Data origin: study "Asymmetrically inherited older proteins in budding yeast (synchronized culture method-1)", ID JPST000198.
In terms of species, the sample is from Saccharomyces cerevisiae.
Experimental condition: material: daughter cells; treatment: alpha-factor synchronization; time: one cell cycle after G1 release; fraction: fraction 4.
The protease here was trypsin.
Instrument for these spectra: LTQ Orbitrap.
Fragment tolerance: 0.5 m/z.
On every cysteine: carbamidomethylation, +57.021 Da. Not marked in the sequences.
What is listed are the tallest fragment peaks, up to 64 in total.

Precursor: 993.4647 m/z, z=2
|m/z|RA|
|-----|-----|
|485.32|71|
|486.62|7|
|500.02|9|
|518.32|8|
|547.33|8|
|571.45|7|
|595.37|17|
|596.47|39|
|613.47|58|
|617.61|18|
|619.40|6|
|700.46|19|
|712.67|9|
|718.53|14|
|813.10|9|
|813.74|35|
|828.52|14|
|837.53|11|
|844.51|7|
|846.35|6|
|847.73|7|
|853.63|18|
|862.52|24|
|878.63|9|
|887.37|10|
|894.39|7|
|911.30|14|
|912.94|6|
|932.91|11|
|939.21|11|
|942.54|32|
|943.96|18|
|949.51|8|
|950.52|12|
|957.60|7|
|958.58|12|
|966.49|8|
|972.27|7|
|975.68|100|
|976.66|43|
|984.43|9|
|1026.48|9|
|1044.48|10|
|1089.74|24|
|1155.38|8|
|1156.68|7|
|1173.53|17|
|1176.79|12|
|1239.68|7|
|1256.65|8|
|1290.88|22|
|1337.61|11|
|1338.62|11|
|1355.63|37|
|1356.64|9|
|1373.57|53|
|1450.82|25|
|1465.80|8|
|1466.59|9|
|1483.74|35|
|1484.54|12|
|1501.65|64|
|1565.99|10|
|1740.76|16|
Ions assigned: 485.32 = y5, 1501.65 = b13, 613.47 = y6, 1373.57 = b12, 596.47 = y6-17, 1355.63 = b12-18, 1483.74 = b13-18, 813.74 = y8, 942.54 = y9, 1450.82 = y13, 862.52 = y16^2+, 1089.74 = y10, 1290.88 = y12, 943.96 = y17^2+, 853.63 = y16-18^2+, 1173.53 = b10, 595.37 = y6-18, 1740.76 = b16, 1484.54 = b13-18 isotope, 1176.79 = y11, 1044.48 = b9, 1565.99 = y14, 1026.48 = b9-18, 984.43 = precursor-18^2+, 712.67 = y7, 518.32 = b5-18, 1256.65 = b11-18, 1155.38 = b10-18, 1156.68 = b10-17
Rank 1: VYGTDCNSFETVQPAAVK, probability 0.99
Theoretical neutral mass: 1984.9200 Da
Matched intensity: 60%
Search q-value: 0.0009
Protein: Probable family 17 glucosidase SCW11 (SCW11, P53189)
Organism: Saccharomyces cerevisiae
Precursor neutral mass: 1984.915 Da